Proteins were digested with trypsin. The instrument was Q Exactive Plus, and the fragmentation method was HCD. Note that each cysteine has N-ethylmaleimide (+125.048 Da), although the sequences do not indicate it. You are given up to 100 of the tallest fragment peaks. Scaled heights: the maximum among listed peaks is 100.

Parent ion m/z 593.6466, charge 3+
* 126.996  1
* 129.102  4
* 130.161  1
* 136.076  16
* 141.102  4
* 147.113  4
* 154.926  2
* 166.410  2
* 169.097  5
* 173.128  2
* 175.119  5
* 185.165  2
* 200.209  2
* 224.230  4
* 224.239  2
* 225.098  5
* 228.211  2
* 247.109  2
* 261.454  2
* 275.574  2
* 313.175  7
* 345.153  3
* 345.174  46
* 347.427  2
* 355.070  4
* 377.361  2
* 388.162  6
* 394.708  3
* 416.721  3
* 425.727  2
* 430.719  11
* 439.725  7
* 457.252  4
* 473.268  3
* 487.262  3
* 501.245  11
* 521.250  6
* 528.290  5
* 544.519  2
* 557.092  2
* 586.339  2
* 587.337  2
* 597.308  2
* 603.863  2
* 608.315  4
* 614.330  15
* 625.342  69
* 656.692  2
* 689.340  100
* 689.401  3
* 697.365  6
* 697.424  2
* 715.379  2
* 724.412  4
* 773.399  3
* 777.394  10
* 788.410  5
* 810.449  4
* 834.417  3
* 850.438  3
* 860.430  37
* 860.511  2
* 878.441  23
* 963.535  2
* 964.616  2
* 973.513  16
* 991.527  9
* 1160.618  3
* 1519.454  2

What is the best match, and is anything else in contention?
SHYLLYTLVPAM[+15.9949]QAR
Match probability: 99%
Also possible: none in contention

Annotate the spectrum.
imm. Y = 136.076, internal PA-CO = 141.102, internal PA = 169.097, y1 = 175.119, b2 = 225.098, y6-CH4SO++ = 313.175, y6++ = 345.174, b3 = 388.162, y7++ = 394.708, b7-H2O++ = 430.719, b7++ = 439.725, y4-CH4SO = 457.252, b8-H2O++ = 487.262, b4 = 501.245, y4 = 521.250, y5-CH4SO = 528.290, b5 = 614.330, y6-CH4SO = 625.342, y6 = 689.340, y7-CH4SO = 724.412, b6 = 777.394, y7 = 788.410, b7-H2O = 860.430, b7 = 878.441, a8 = 963.535, b8-H2O = 973.513, b8 = 991.527

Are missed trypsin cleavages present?
No, none.

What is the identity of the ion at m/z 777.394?
m/z 777.394 is assigned as b6, that is, the first 6 residues (SHYLLY), charge 1+.